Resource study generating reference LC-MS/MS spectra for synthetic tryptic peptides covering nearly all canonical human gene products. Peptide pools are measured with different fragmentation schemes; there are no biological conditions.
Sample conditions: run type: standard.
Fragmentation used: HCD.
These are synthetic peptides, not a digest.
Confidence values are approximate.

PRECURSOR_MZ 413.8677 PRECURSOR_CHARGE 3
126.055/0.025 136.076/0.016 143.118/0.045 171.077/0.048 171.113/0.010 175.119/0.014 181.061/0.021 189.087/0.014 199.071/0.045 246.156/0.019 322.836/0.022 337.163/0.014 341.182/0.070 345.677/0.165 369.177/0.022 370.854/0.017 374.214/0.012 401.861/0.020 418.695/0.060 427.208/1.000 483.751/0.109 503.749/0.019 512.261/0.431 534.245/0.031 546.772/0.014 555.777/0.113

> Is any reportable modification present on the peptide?
Yes. Reportable: carbamidomethylation on C7.

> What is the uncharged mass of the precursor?
Neutral mass = 3 × (m/z − 1.00728) = 1238.581 Da.

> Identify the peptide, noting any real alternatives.
ESGLYRC[+57.0215]QAR - 0.99

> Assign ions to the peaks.
427.208	y6 2+
512.261	y8 2+
345.677	y5 2+
555.777	y9 2+
483.751	y7 2+
418.695	y6-NH3 2+
143.118	internal GL-CO
199.071	b2-H2O
534.245	y4
369.177	b4-H2O
322.836	y7 3+
503.749	y8-NH3 2+
246.156	y2
370.854	y9 3+
136.076	imm(Y)
337.163	y5-NH3 2+
189.087	a2
175.119	y1
546.772	y9-H2O 2+
374.214	y3
171.113	internal GL